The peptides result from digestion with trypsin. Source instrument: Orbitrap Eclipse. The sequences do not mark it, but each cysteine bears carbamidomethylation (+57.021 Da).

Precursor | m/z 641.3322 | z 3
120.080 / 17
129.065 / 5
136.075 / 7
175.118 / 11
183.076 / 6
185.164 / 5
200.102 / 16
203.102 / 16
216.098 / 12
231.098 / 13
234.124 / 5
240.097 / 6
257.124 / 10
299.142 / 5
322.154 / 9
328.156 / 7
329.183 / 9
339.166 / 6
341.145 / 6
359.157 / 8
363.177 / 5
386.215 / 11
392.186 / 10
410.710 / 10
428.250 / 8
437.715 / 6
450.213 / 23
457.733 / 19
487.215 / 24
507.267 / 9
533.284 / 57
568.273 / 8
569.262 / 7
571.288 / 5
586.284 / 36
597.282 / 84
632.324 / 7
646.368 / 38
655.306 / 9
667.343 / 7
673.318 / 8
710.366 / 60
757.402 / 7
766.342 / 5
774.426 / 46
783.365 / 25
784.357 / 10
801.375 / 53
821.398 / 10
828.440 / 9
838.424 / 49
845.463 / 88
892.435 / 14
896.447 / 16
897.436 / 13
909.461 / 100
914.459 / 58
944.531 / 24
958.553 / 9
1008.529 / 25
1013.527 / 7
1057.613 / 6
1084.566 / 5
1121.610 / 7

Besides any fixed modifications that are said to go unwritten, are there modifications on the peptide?
Yes, it has oxidation on M15.

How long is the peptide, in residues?
16 residues in total.

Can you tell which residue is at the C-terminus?
Arginine, R.

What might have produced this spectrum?
- TEQQVSQLVAQLFQM(+15.99)R (99%)

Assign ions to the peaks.
909.46 is y7; 845.46 is y7-CH4SO; 597.28 is y4; 710.37 is y5; 914.46 is b8; 533.28 is y4-CH4SO; 801.38 is b7; 838.42 is y6; 774.43 is y6-CH4SO; 646.37 is y5-CH4SO; 586.28 is b5; 1008.53 is y8; 783.37 is b7-H2O; 487.22 is b4; 944.53 is y8-CH4SO; 450.21 is y3; 120.08 is imm F; 203.10 is a2; 896.45 is b8-H2O; 200.10 is internal-AQ; 892.44 is y7-NH3; 231.10 is b2; 897.44 is b8-NH3; 216.10 is internal-SQ; 175.12 is y1; 386.22 is y3-CH4SO; 257.12 is internal-QQ; 821.40 is y6-NH3; 655.31 is b6-H2O; 322.15 is y2; 329.18 is internal-SQL; 568.27 is b5-H2O; 673.32 is b6; 359.16 is b3; 428.25 is internal-VSQL; 1121.61 is y9; 1013.53 is b9; 569.26 is b5-NH3; 1057.61 is y9-CH4SO; 341.15 is b3-H2O; 1084.57 is b10; 299.14 is y4^2+

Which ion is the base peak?
m/z 909.461 represents y7, namely the last 7 residues (AQLFQMR), charge 1+.

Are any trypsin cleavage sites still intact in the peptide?
Zero missed sites.

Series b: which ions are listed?
b2, b3, b4, b5, b6, b7, b8, b9 and b10.